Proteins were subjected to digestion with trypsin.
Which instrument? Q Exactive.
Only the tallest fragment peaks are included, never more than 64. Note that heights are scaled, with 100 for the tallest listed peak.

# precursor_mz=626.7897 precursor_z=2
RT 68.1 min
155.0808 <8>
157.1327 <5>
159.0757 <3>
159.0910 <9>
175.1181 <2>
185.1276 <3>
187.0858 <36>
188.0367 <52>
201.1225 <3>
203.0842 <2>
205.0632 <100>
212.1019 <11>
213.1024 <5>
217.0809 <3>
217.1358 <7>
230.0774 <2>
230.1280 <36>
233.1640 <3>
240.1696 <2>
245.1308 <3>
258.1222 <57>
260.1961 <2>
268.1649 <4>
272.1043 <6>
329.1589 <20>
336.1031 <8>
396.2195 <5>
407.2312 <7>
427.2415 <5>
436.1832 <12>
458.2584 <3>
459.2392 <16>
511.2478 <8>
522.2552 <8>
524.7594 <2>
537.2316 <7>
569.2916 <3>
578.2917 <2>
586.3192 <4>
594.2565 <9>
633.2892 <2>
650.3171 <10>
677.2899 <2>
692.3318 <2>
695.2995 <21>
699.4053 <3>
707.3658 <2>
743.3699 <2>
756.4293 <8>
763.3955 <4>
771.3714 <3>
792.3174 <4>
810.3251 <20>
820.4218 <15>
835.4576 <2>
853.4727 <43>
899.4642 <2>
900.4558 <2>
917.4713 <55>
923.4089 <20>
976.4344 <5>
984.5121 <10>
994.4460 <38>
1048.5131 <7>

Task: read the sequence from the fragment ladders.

The precursor m/z of 626.7897 at charge 2+ translates to a neutral mass of 1251.565 Da.

y series read C-terminus first; origin at water plus a proton (19.018):
y2 260.1961: +241.1783 = a gap that may be K + L/I (this step gives no order)
y3 407.2312: +147.0351 = M(+15.99)
y4 522.2552: +115.0240 = D
y5 650.3171: +128.0619 = Q
y6 763.3955: +113.0784 = L/I
y7 820.4218: +57.0263 = G
y8 917.4713: +97.0495 = P
y9 1048.5131: +131.0418 = M
Remainder from the last y ion to MH+: 204.06 = a gap that may be G + M(+15.99) (this step gives no order)

b series, read from the N-terminus, beginning at a proton (1.007):
b2 205.0632: +204.0559 = a gap that may be G + M(+15.99) (this step gives no order)
b3 336.1031: +131.0399 = M

These singly charged ions give only part of the sequence: [204.0559]MPGLQDM(ox)[241.1783]. Mass does not tell L from I, so L stands for either.

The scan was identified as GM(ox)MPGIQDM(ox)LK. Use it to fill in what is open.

GM(ox) accounts for the 204.0559 gap (calc. 204.057).
LK accounts for the 241.1783 gap (calc. 241.179).
Calculated mass 1251.566 Da; observed 1251.565 Da.

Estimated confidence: almost certain
Interpreted peaks: 260.1961 [y2], 407.2312 [y3], 522.2552 [y4], 650.3171 [y5], 763.3955 [y6], 820.4218 [y7], 917.4713 [y8], 459.2392 [y8^2], 1048.5131 [y9], 524.7594 [y9^2], 205.0632 [b2], 336.1031 [b3], 458.2584 [y4-CH4SO], 586.3192 [y5-CH4SO], 633.2892 [y5-NH3], 699.4053 [y6-CH4SO], 853.4727 [y8-CH4SO], 899.4642 [y8-H2O], 427.2415 [y8-CH4SO^2], 984.5121 [y9-CH4SO], 272.1043 [b3-CH4SO], 268.1649 [PGI internal], 396.2195 [PGIQ internal], 511.2478 [PGIQD internal]